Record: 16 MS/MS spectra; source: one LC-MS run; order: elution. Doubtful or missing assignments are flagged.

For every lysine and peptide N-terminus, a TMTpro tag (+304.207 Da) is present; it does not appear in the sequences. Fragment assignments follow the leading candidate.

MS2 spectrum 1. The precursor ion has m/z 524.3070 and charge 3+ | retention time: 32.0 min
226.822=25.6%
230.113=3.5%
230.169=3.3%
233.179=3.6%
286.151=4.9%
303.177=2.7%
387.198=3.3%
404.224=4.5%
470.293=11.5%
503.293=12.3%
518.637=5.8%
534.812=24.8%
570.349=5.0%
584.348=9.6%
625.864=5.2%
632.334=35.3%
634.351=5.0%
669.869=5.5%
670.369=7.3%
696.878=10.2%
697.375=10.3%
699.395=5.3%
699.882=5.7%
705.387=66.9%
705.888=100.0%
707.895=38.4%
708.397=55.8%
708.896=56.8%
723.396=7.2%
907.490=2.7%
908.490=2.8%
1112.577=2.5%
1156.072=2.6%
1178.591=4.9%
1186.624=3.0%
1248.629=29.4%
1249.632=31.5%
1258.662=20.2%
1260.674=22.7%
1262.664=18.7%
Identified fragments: 303.18 -> y2, 404.22 -> y3, 503.29 -> y4, 632.33 -> y5, 470.29 -> b3^2+, 534.81 -> b4^2+, 584.35 -> b5^2+, 286.15 -> y2-NH3, 387.20 -> y3-NH3, 625.86 -> b6-H2O^2+
Possible identities:
1) SKDEVTQR (99%)
Mods: only the fixed ones
Mass error: +1.3 ppm
Neutral mass: 1569.899 Da
Residues whose order the peaks leave open: S1-D3, Q7-R8

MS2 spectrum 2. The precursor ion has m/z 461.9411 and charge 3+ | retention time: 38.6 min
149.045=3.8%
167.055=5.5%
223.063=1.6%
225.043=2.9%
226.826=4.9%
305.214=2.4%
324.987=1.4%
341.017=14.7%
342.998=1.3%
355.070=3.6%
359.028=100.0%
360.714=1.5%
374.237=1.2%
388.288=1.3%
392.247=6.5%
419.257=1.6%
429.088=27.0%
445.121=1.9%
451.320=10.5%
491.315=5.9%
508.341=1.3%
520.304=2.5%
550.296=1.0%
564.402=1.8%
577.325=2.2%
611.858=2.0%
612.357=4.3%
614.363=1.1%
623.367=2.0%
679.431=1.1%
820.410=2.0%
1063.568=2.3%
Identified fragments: 451.32 -> y1, 564.40 -> y2, 679.43 -> y3, 392.25 -> b1, 520.30 -> b2, 577.33 -> b3, 820.41 -> b5, 305.21 -> whole tag
Possible identities:
1) SQGQDLK (90%)
Mods: only the fixed ones
Mass error: -0.0 ppm
Neutral mass: 1382.801 Da
Residues whose order the peaks leave open: none

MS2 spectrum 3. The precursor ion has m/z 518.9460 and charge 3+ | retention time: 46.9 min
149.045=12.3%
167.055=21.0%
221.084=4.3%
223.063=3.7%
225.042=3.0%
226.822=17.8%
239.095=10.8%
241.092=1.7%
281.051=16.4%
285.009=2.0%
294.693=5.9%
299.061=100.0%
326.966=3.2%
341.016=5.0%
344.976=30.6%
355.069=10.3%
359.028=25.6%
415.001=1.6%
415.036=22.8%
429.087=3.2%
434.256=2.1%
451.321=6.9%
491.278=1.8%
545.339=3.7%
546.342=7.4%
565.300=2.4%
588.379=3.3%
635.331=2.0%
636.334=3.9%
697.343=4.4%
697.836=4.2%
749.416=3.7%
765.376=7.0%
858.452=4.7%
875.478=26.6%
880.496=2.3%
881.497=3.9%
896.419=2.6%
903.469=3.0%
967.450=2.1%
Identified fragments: 451.32 -> y1, 588.38 -> y2, 294.69 -> y2^2+, 434.26 -> b1, 565.30 -> b2, 636.33 -> b3, 765.38 -> b4, 896.42 -> b5, 967.45 -> b6
Possible identities:
1) EMAEMAHK (90%)
Mods: only the fixed ones
Mass error: -1.9 ppm
Neutral mass: 1553.816 Da
Residues whose order the peaks leave open: none

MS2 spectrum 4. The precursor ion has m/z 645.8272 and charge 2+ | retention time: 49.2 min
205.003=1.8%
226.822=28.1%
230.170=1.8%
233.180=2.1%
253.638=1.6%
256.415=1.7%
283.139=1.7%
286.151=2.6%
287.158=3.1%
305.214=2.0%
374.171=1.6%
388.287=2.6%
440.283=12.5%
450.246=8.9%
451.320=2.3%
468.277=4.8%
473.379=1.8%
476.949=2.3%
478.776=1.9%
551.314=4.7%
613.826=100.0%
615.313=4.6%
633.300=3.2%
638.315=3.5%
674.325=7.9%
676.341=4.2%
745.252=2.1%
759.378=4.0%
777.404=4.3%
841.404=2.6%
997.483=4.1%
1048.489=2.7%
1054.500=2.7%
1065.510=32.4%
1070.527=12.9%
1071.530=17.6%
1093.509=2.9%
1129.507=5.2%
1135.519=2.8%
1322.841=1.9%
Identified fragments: 450.25 -> y4, 676.34 -> y6, 468.28 -> b1, 615.31 -> b2, 841.40 -> b4, 286.15 -> y3-NH3, 759.38 -> y7-CH4SO, 551.31 -> b2-CH4SO, 440.28 -> a1, 613.83 -> prec-CH4SO^2+, 305.21 -> whole tag
Possible identities:
1) YM(ox)PEFAGR (90%)
Mods: oxidation on M2
Mass error: -0.0 ppm
Neutral mass: 1289.640 Da
Residues whose order the peaks leave open: P3-E4, F5-R8

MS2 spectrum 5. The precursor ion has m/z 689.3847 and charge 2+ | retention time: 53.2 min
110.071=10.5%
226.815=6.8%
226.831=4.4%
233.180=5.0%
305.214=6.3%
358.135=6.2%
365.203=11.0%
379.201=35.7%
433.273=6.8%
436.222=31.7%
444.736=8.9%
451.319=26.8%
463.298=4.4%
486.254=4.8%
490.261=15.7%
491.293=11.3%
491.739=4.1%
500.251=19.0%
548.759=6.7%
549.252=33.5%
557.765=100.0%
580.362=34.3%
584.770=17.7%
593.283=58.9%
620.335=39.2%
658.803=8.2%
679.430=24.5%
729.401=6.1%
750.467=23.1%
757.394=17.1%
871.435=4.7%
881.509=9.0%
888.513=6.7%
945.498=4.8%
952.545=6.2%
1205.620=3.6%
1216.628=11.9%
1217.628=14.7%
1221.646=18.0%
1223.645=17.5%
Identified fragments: 490.26 -> y4, 945.50 -> y9, 433.27 -> b1, 888.51 -> b6, 757.39 -> y7-H2O, 379.20 -> y7-H2O^2+, 305.21 -> whole tag
Possible identities:
1) QLGLGDTVDR (60%)
Neutral mass: 1376.755 Da
Likely co-fragmented peptide: WEHNQDAMAVEK (3+), giving 451.32 -> y1, 580.36 -> y2, 620.34 -> b2, 679.43 -> y3, 750.47 -> y4, 871.44 -> b4, 881.51 -> y5, 952.55 -> y6

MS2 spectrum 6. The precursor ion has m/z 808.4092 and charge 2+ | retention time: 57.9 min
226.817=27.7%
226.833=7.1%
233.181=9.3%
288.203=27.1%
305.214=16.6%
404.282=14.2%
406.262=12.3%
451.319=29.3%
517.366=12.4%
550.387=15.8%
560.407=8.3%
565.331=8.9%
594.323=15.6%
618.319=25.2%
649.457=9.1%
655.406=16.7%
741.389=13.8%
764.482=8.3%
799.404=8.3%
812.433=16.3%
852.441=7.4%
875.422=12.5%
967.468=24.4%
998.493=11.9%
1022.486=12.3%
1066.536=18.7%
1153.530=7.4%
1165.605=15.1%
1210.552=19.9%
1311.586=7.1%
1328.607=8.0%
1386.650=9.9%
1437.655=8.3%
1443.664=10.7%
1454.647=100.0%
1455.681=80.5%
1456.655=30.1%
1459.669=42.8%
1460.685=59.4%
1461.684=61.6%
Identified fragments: 288.20 -> y2, 618.32 -> y5, 875.42 -> y8, 1022.49 -> y9, 1153.53 -> y10, 1210.55 -> y11, 406.26 -> b1, 594.32 -> b3, 741.39 -> b4, 812.43 -> b5, 998.49 -> b7, 1328.61 -> b10, 1311.59 -> b10-NH3, 799.40 -> prec-H2O^2+, 305.21 -> whole tag
Possible identities:
1) TGMFAGESNELR (99%)
Mods: only the fixed ones
Mass error: +2.6 ppm
Neutral mass: 1614.804 Da
Residues whose order the peaks leave open: G6-E7, S8-E10, L11-R12

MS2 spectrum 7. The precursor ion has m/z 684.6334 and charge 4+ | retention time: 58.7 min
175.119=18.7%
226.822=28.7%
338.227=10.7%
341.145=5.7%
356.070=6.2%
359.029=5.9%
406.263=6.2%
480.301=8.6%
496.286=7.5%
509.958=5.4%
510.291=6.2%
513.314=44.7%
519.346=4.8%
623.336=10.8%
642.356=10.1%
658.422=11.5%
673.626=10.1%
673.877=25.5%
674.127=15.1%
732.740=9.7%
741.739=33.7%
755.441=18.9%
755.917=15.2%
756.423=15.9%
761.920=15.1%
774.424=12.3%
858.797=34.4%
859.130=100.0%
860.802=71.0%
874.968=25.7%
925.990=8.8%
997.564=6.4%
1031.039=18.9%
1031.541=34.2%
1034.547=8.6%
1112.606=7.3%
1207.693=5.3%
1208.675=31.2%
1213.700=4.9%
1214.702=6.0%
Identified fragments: 175.12 -> y1, 513.31 -> y4, 642.36 -> y5, 755.44 -> y6, 997.56 -> y8, 761.92 -> y13^2+, 874.97 -> y15^2+, 1031.04 -> y18^2+, 406.26 -> b1, 519.35 -> b2, 338.23 -> b3^2+, 509.96 -> b11^3+, 623.34 -> b14^3+, 741.74 -> b17^3+, 496.29 -> y4-NH3, 673.88 -> y11-H2O^2+, 658.42 -> b3-NH3, 755.92 -> b11-NH3^2+, 925.99 -> b14-NH3^2+, 341.15 -> internal PNE, 510.29 -> b11^3+ M+1, 756.42 -> b11-NH3^2+ M+1, 1031.54 -> y18^2+ M+1
Possible identities:
1) TIRPNTPESARPNEILEPLQR (99%)
Mods: only the fixed ones
Mass error: -0.2 ppm
Neutral mass: 2734.504 Da
Residues whose order the peaks leave open: P4-T6, P7-E8, S9-R11, P12-N13, P18-Q20

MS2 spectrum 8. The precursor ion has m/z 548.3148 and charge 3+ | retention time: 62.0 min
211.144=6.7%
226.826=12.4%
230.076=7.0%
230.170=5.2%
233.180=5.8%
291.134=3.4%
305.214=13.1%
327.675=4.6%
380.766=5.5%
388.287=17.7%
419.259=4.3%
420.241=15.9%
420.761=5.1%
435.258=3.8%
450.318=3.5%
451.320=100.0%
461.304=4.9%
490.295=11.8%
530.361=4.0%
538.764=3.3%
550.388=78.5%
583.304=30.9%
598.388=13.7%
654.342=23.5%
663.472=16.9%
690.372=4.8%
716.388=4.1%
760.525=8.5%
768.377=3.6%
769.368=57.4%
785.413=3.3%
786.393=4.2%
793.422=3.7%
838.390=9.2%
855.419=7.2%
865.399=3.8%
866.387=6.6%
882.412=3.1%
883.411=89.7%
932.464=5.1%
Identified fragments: 451.32 -> y1, 550.39 -> y2, 663.47 -> y3, 760.53 -> y4, 380.77 -> y4^2+, 420.24 -> b1, 583.30 -> b2, 654.34 -> b3, 769.37 -> b4, 883.41 -> b5, 865.40 -> b5-H2O, 866.39 -> b5-NH3, 855.42 -> a5, 211.14 -> internal PL, 230.08 -> internal DN, 305.21 -> whole tag
Possible identities:
1) DYADNPLVK (99%)
Mods: only the fixed ones
Mass error: +0.2 ppm
Neutral mass: 1641.923 Da
Residues whose order the peaks leave open: none

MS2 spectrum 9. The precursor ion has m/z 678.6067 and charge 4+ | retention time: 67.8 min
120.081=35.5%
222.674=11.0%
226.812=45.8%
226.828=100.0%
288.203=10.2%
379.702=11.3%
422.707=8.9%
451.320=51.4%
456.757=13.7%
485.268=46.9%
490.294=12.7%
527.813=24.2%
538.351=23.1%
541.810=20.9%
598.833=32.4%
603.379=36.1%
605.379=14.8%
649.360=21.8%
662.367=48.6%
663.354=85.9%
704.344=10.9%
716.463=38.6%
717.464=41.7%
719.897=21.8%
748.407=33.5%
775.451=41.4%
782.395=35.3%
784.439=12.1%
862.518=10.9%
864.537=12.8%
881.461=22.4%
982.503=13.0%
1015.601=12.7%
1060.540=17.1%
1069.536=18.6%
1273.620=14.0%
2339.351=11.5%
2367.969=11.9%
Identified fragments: 288.20 -> y2, 782.40 -> y6, 881.46 -> y7, 982.50 -> y8, 1069.54 -> y9, 1273.62 -> y11, 662.37 -> b3, 775.45 -> b4, 456.76 -> b5^2+, 485.27 -> b6^2+, 541.81 -> b7^2+, 598.83 -> b8^2+, 663.35 -> b9^2+, 719.90 -> b10^2+, 748.41 -> b11^2+, 120.08 -> Imm-F
Possible identities:
1) EVELHGINEIGFSTVNNHEIR (99%)
Mods: only the fixed ones
Mass error: -0.8 ppm
Neutral mass: 2710.398 Da
Residues whose order the peaks leave open: E1-E3, N16-E19, I20-R21

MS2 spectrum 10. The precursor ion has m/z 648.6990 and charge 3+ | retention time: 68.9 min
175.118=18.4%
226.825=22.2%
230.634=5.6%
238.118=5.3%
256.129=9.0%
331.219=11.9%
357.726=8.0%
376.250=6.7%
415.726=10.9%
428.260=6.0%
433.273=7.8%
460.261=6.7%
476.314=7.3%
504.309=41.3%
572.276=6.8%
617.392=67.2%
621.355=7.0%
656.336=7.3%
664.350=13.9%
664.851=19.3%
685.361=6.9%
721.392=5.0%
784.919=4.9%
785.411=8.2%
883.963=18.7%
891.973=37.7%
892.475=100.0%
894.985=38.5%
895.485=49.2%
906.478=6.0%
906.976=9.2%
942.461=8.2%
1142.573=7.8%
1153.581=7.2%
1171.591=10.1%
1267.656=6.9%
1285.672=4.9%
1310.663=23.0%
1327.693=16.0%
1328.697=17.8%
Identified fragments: 175.12 -> y1, 331.22 -> y2, 460.26 -> y3, 230.63 -> y3^2+, 415.73 -> y6^2+, 1327.69 -> y11, 664.35 -> y11^2+, 784.92 -> y14^2+, 376.25 -> b1, 433.27 -> b2, 504.31 -> b3, 617.39 -> b4, 572.28 -> y4-NH3, 685.36 -> y5-NH3, 942.46 -> y7-NH3, 1142.57 -> y9-NH3, 1310.66 -> y11-NH3, 476.31 -> a3, 238.12 -> internal PAS-H2O, 256.13 -> internal PAS, 664.85 -> y11^2+ M+1, 1328.70 -> y11 M+1
Possible identities:
1) AGALPASLEQLEERR (99%)
Mods: only the fixed ones
Mass error: -0.5 ppm
Neutral mass: 1943.075 Da
Residues whose order the peaks leave open: P5-E9, Q10-E12

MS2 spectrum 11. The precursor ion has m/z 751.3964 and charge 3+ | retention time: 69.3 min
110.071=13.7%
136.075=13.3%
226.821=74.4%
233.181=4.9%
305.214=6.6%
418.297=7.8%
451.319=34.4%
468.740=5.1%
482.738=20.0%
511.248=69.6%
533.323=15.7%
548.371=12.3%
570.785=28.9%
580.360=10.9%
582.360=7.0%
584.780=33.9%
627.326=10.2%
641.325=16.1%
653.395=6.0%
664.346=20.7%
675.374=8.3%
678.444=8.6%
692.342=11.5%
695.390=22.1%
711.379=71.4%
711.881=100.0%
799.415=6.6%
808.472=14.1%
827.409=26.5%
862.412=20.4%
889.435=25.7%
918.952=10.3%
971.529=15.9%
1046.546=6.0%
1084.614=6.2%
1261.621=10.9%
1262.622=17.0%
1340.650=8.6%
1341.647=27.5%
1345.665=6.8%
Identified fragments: 451.32 -> y1, 580.36 -> y2, 695.39 -> y3, 808.47 -> y4, 971.53 -> y5, 1084.61 -> y6, 664.35 -> b3, 827.41 -> b4, 482.74 -> b5^2+, 511.25 -> b6^2+, 584.78 -> b7^2+, 641.33 -> b8^2+, 799.42 -> a4, 110.07 -> Imm-H, 136.08 -> Imm-Y, 305.21 -> whole tag
Possible identities:
1) TEEYHGFIYIDEK (99%)
Mods: only the fixed ones
Mass error: +0.7 ppm
Neutral mass: 2251.167 Da
Residues whose order the peaks leave open: T1-E3

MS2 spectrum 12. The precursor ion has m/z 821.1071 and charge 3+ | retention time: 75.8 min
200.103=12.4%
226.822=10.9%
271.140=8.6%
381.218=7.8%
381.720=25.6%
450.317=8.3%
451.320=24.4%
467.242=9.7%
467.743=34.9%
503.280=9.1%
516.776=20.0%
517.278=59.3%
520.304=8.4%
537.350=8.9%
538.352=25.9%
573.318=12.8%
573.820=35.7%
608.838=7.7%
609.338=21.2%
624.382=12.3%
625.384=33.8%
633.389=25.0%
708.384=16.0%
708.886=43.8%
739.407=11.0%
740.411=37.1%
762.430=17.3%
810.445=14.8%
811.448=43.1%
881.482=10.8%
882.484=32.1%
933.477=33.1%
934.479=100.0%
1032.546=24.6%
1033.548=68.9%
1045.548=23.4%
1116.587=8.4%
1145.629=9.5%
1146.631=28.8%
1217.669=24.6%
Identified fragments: 451.32 -> y1, 538.35 -> y2, 625.38 -> y3, 740.41 -> y4, 811.45 -> y5, 882.48 -> y6, 1045.55 -> y7, 1116.59 -> y8, 520.30 -> b2, 633.39 -> b3, 762.43 -> b4, 934.48 -> b6, 1033.55 -> b7, 1146.63 -> b8, 1217.67 -> b9, 503.28 -> b2-NH3, 200.10 -> internal AQ, 271.14 -> internal AQA
Possible identities:
1) TNLEGDVLAQAYAADSSK (99%)
Mods: only the fixed ones
Mass error: +0.1 ppm
Neutral mass: 2460.299 Da
Residues whose order the peaks leave open: T1-N2, G5-D6

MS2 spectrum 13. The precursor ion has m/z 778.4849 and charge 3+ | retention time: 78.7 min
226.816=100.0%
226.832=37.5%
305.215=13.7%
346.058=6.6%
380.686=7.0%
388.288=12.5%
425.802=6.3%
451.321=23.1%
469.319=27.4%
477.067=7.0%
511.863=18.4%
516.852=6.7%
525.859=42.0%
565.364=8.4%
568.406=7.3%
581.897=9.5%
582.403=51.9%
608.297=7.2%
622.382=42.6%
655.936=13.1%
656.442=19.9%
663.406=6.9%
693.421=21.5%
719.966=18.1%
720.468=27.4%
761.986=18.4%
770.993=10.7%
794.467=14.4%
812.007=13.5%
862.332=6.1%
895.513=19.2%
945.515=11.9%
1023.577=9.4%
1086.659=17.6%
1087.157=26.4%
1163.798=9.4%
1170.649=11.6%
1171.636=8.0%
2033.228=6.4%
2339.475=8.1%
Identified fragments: 451.32 -> y1, 565.36 -> y2, 622.38 -> y3, 693.42 -> y4, 794.47 -> y5, 895.51 -> y6, 1023.58 -> y7, 1170.65 -> y8, 425.80 -> b2^2+, 469.32 -> b3^2+, 525.86 -> b4^2+, 1163.80 -> b5, 582.40 -> b5^2+, 655.94 -> b6^2+, 719.97 -> b7^2+, 516.85 -> b4-H2O^2+, 812.01 -> b9-H2O^2+, 305.22 -> whole tag, 656.44 -> b6^2+ M+1, 720.47 -> b7^2+ M+1
Possible identities:
1) KLSIIFQTTAGNK (99%)
Mods: only the fixed ones
Mass error: +1.2 ppm
Neutral mass: 2332.433 Da
Residues whose order the peaks leave open: K1-L2

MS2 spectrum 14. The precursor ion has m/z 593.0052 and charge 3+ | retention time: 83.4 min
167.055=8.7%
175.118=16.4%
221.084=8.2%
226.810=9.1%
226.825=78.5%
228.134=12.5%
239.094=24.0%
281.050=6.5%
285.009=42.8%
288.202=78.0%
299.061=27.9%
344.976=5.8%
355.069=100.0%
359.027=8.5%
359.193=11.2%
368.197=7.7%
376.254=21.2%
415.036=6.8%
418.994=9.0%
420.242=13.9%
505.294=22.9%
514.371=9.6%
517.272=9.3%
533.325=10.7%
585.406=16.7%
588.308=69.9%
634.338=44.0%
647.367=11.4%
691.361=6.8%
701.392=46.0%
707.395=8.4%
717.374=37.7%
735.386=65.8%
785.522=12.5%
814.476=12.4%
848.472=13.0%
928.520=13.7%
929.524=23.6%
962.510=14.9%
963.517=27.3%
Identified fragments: 175.12 -> y1, 288.20 -> y2, 514.37 -> y4, 585.41 -> y5, 785.52 -> y7, 420.24 -> b1, 533.33 -> b2, 647.37 -> b3, 717.37 -> b4-NH3
Possible identities:
1) DINSEESLALLIR (95%)
Mods: only the fixed ones
Mass error: -0.9 ppm
Neutral mass: 1775.994 Da
Residues whose order the peaks leave open: S4-E6, S7-L8
Likely co-fragmented peptide: AEETLNLIANDIR (3+), giving 505.29 -> b2, 517.27 -> y4, 588.31 -> y5, 634.34 -> b3, 701.39 -> y6, 735.39 -> b4, 814.48 -> y7, 848.47 -> b5, 928.52 -> y8, 962.51 -> b6

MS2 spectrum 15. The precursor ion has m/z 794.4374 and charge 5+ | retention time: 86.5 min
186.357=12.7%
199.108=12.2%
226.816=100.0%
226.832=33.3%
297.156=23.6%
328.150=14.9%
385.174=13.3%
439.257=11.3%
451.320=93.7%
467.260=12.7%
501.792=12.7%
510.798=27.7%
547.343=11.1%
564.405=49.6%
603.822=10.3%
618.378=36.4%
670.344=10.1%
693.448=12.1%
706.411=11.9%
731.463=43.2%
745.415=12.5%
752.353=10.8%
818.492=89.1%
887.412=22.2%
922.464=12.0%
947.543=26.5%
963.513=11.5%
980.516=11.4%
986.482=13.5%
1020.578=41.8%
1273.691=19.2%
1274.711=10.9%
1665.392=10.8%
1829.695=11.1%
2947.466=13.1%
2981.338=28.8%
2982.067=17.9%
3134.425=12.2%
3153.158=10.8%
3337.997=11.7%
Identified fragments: 451.32 -> y1, 564.41 -> y2, 693.45 -> y3, 510.80 -> y6^2+, 547.34 -> b2, 618.38 -> b3, 731.46 -> b4, 818.49 -> b5, 1273.69 -> b10, 501.79 -> y6-H2O^2+, 199.11 -> internal TP, 297.16 -> internal PAQ, 328.15 -> internal ETP, 385.17 -> internal PSAE, 439.26 -> internal PVLE, 467.26 -> internal PAQVA
Possible identities:
1) LEALSPSAEAPAQVAPVLEPVAVSSETPETELK (90%)
Mods: only the fixed ones
Mass error: -0.8 ppm
Neutral mass: 3967.151 Da
Residues whose order the peaks leave open: L1-E2, P6-A10, P11-T27, P28-T30

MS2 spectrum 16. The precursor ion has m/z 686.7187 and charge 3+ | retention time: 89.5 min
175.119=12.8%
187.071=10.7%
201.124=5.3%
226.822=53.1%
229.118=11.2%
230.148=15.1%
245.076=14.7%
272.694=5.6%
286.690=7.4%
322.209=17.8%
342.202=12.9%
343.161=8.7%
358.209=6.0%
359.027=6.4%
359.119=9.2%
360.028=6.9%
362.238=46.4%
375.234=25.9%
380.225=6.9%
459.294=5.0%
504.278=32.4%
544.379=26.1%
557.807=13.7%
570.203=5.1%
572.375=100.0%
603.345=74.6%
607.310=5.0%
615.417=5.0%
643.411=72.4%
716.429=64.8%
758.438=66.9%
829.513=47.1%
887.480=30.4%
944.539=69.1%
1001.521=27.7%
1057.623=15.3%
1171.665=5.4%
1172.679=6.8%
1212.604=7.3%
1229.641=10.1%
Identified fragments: 175.12 -> y1, 375.23 -> y3, 504.28 -> y4, 603.35 -> y5, 716.43 -> y6, 829.51 -> y7, 944.54 -> y8, 1057.62 -> y9, 1171.67 -> y10, 362.24 -> b1, 572.38 -> b3, 643.41 -> b4, 758.44 -> b5, 887.48 -> b6, 1001.52 -> b7, 1229.64 -> b9, 358.21 -> y3-NH3, 1212.60 -> b9-NH3, 544.38 -> a3, 615.42 -> a4, 187.07 -> internal AD, 201.12 -> internal SL, 229.12 -> internal LD, 245.08 -> internal DE, 342.20 -> internal LDL, 343.16 -> internal NLD, 359.12 -> internal DEN
Possible identities:
1) GPIADENLDLLVESLR (99%)
Mods: only the fixed ones
Mass error: +0.7 ppm
Neutral mass: 2057.134 Da
Residues whose order the peaks leave open: P2-I3, S14-L15

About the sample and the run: This sample is of Bdellovibrio bacteriovorus HD100 origin. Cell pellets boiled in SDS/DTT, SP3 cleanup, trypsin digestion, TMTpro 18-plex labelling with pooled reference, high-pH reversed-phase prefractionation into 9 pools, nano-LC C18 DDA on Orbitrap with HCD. The protein sample was treated with trypsin for digestion. The data come from Orbitrap Fusion Lumos.